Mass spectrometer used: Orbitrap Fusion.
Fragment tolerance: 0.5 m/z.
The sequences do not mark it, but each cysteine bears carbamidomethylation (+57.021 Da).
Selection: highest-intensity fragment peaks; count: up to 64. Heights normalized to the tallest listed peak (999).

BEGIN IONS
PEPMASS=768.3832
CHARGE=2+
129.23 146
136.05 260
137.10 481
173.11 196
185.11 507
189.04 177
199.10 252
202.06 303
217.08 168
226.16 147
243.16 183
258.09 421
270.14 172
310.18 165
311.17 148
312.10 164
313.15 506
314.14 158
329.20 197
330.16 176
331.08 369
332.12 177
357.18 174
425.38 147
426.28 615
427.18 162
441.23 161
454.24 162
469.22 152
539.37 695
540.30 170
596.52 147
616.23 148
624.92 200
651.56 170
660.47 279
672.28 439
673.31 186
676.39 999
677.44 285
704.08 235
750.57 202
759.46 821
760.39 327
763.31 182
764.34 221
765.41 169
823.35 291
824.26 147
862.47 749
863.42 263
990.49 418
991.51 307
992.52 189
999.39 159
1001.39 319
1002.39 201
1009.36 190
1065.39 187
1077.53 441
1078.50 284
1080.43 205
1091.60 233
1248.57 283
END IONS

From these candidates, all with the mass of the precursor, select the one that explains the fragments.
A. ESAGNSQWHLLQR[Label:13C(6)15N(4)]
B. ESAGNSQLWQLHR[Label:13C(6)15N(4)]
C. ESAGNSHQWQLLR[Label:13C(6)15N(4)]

The answer is A, ESAGNSQWHLLQR[Label:13C(6)15N(4)]. How many b and y ions does each candidate match? 14 for A, 12 for B and 12 for C.

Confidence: 99%
Peak assignments: 185.11 [y(1)], 189.04 [a(2)], 199.10 [b(2)-18], 217.08 [b(2)], 270.14 [b(3)-18], 313.15 [y(2)], 426.28 [y(3)], 427.18 [y(3) iso1], 441.23 [b(5)-18], 539.37 [y(4)], 540.30 [y(4) iso1], 596.52 [y(9)^2+], 624.92 [y(10)^2+], 660.47 [y(11)^2+], 676.39 [y(5)], 677.44 [y(5) iso1], 704.08 [y(12)^2+], 759.46 [precursor-18^2+], 862.47 [y(6)], 863.42 [y(6) iso1], 990.49 [y(7)], 991.51 [y(7) iso1], 1077.53 [y(8)], 1078.50 [y(8) iso1], 1248.57 [y(10)]